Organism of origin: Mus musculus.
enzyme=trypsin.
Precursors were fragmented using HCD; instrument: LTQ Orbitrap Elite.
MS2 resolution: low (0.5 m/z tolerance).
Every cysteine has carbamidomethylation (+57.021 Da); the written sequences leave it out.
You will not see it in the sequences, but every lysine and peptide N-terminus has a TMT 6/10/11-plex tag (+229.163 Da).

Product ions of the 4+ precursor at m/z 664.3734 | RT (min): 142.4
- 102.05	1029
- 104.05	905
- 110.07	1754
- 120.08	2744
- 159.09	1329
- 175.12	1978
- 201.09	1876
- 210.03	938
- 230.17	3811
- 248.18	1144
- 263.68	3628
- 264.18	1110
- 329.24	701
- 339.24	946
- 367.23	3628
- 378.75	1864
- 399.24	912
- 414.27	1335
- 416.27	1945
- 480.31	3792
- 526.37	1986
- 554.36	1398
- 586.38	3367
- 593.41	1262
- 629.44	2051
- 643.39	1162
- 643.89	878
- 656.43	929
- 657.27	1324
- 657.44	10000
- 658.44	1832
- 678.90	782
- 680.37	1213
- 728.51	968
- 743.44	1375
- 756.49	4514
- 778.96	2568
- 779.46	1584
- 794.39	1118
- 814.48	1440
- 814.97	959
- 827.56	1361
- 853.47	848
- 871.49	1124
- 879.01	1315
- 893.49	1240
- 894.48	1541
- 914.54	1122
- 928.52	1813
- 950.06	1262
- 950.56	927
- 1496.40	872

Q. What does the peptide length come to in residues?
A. 22 amino acid residues.

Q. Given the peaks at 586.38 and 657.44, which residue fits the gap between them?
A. Difference 71.06, in line with alanine (A) (residue mass 71.04).

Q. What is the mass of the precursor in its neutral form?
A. Taking the proton mass 1.00728 off the m/z and then multiplying by 4 gives 2653.464 Da.

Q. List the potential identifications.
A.
  VLSGAVAAEAAEAKGPGWDLQR [very high]

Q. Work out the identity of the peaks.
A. 657.44 = b5 | 756.49 = b6 | 586.38 = b4 | 778.96 = y12^2 | 629.44 = a5 | 175.12 = y1 | 416.27 = y3 | 378.75 = b6^2 or y6-H2O^2 | 658.44 = b5 isotope | 928.52 = y8 | 814.48 = y13^2 | 743.44 = y11^2 | 827.56 = b7 | 414.27 = a2 or b7^2 | 159.09 = immonium W | 879.01 = y14^2 | 950.06 = y16^2 | 643.39 = y9^2 | 871.49 = y7 | 914.54 = y15^2 | 728.51 = a6 | 399.24 = y3-NH3 | 853.47 = y7-H2O | 678.90 = y10^2 | 329.24 = b1

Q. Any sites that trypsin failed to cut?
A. 1 in total, after K14.

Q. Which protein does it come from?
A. Spliceosome associated factor 3, U4/U6 recycling protein (Sart3, Q9JLI8), residues 38 to 59.

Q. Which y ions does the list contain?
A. y1, y3, y7, y8, y9, y10, y11, y12, y13, y14, y15 and y16.